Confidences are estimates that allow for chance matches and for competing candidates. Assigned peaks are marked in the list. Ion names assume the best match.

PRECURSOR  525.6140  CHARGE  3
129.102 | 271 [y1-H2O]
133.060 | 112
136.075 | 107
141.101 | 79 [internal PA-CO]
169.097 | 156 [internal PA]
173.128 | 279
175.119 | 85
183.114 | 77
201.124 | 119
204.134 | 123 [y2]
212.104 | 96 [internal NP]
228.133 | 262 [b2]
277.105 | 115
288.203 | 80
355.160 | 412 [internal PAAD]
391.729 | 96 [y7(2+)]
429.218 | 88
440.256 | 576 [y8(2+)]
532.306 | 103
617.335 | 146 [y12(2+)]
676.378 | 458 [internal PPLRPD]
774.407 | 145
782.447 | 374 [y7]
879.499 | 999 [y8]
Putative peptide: INNPAADPPLRPDGK
Reliability: 0.90
Next best: n/a
Modified residues: none
Elemental formula: C68H111N21O22
Calculated monoisotopic mass: 1573.8213 Da
Intensity explained: 76%
Cleavages seen: 5 of 14
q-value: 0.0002

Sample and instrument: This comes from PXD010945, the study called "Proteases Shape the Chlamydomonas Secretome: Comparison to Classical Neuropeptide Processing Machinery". This sample is of Chlamydomonas reinhardtii origin. Experimental condition: material: soluble secretome of mating gametes; extract: SDS-PAGE gel slice, tryptic digest. The protease here was trypsin. Measured on Orbitrap Fusion.